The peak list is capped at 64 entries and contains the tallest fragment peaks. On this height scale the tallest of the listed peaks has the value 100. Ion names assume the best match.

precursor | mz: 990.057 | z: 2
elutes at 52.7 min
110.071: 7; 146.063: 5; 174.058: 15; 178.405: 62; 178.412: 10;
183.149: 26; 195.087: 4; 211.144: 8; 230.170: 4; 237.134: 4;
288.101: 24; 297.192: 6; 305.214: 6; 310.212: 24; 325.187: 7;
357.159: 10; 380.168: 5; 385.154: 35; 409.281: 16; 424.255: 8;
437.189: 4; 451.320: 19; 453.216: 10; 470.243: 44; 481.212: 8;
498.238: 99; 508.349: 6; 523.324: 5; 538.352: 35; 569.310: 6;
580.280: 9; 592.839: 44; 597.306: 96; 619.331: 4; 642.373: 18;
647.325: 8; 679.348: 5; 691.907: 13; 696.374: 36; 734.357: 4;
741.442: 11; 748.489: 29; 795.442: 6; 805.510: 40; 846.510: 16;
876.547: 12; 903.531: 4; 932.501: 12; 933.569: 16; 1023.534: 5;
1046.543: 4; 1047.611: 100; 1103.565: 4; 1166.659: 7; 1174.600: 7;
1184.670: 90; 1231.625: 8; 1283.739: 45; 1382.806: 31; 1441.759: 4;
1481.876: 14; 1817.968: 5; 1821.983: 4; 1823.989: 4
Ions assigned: 451.320 is y(1)+, 538.352 is y(2)+, 748.489 is y(4)+, 805.510 is y(5)+, 876.547 is y(6)+, 933.569 is y(7)+, 1047.611 is y(9)+, 1184.670 is y(10)+, 592.839 is y(10)++, 1283.739 is y(11)+, 642.373 is y(11)++, 1382.806 is y(12)+, 691.907 is y(12)++, 1481.876 is y(13)+, 741.442 is y(13)++, 846.510 is y(15)++, 903.531 is y(16)++, 174.058 is b(1)+, 288.101 is b(2)+, 385.154 is b(3)+, 498.238 is b(4)+, 597.306 is b(5)+, 696.374 is b(6)+, 795.442 is b(7)+, 932.501 is b(8)+, 1046.543 is b(10)+, 1103.565 is b(11)+, 1174.600 is b(12)+, 1231.625 is b(13)+, 1441.759 is b(15)+, 1166.659 is y(10)-H2O+, 481.212 is b(4)-NH3+, 580.280 is b(5)-NH3+, 679.348 is b(6)-NH3+, 146.063 is a(1)+, 357.159 is a(3)+, 470.243 is a(4)+, 569.310 is a(5)+, 183.149 is PI-CO internal, 195.087 is HG internal, 211.144 is PI internal, 237.134 is VH internal, 310.212 is PIV internal, 325.187 is NPI internal, 409.281 is PIVV internal, 424.255 is NPIV internal, 508.349 is PIVVV internal, 110.071 is immonium H, 305.214 is whole tag
Sequences that fit:
1. [+42.0106]-MNPIVVVHGGGAGPISK[+304.2071] - 0.99
Mods: acetylation on the N-terminus and a TMTpro tag on K17
Formula: C82[13C]7H148N22[15N]2O24S
Theoretical neutral mass: 1978.0995 Da
Intensity explained: 89%
Bonds covered: 14 of 16
Organism: Homo sapiens
Order not fixed by the main ion series: P14-I15

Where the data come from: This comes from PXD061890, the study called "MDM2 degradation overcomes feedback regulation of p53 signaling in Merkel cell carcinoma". Sample origin: Homo sapiens. Proteins were proteolysed with trypsin. Acquired on Orbitrap Fusion Lumos with HCD.